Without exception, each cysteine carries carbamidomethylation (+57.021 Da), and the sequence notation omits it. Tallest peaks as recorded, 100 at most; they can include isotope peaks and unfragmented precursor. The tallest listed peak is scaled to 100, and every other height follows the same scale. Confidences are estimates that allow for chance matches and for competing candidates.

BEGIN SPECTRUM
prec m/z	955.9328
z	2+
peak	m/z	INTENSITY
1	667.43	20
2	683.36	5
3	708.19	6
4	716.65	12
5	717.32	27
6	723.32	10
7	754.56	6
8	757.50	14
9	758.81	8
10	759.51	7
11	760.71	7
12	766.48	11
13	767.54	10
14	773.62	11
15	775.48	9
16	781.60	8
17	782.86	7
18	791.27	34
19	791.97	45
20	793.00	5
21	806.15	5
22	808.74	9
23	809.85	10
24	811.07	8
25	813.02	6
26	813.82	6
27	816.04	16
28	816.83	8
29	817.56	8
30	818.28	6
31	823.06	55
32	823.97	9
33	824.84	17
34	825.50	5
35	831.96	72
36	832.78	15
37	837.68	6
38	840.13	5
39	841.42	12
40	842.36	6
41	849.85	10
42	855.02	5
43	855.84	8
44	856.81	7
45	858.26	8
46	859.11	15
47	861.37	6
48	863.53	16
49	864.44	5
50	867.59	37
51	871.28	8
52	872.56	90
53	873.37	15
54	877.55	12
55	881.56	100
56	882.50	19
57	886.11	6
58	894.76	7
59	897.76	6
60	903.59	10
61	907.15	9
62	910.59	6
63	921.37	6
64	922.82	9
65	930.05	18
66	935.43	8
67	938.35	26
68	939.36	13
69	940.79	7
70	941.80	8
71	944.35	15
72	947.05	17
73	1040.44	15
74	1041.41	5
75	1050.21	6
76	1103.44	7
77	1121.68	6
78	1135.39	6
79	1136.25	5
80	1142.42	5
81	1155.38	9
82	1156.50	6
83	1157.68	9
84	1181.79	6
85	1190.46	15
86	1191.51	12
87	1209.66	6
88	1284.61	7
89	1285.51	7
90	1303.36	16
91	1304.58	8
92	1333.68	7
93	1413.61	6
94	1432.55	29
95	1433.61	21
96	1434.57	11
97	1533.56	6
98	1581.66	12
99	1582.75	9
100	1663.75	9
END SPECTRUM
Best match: LSEPAEEDYRIETEVM, 90%
Modified residues: none
Elemental formula: C81H127N19O32S
Measured neutral mass: 1909.851 Da
Order taken from the database: L1-S2, P4-A5
Interpreted peaks: y7 at 877.55 | y8 at 1040.44 | y9 at 1155.38 | y10 at 1284.61 | y11 at 1413.61 | y13 at 1581.66 | y13++ at 791.27 | y14++ at 855.84 | b8 at 871.28 | b10 at 1190.46 | b11 at 1303.36 | b12 at 1432.55 | b13 at 1533.56 | b14++ at 831.96 | b15++ at 881.56 | b11-H2O at 1285.51 | precursor-H2O++ at 947.05 | y8 isotope at 1041.41 | y9 isotope at 1156.50 | b10 isotope at 1191.51 | b12 isotope at 1433.61 | y13 isotope at 1582.75

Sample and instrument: The sample material stems from Magallana gigas. Sample details: material: gill mitochondria; extract: phosphoprotein-enriched mitochondrial proteins. Digested with trypsin. Fragments were measured at unit resolution, so match them within 0.5 m/z.